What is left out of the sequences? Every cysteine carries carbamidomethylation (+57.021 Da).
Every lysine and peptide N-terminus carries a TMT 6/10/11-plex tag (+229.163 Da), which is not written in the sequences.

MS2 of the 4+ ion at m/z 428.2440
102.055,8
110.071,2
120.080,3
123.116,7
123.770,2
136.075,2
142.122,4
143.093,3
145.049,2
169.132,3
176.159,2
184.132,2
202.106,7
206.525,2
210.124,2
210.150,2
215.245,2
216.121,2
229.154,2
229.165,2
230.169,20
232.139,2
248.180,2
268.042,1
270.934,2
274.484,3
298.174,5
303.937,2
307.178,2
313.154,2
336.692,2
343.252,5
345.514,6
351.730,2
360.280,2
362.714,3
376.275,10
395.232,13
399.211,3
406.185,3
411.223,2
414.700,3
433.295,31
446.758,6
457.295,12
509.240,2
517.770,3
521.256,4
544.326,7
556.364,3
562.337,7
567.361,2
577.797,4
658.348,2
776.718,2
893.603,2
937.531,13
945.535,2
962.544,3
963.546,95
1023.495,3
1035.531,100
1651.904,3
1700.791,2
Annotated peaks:
102.055 → imm. E
230.169 → tag ion
343.252 → b1
376.275 → y1
406.185 → y5-NH3++
414.700 → y5++
433.295 → y2
457.295 → b2
521.256 → y7++
544.326 → y3-H2O
556.364 → b3
562.337 → y3
577.797 → y8++
1023.495 → y7-H2O
1035.531 → b7
Interpretation: LNVLNVDLEGK with a calcium ion in place of two protons (+37.947 Da); the site is not settled, probability 90%
Observed mass: 1708.947 Da

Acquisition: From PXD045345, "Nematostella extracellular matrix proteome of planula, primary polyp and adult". Sample organism: Nematostella vectensis. Experimental condition: material: decellularized mesoglea (extracellular matrix). Digestion protease: trypsin. These spectra were measured on Q Exactive.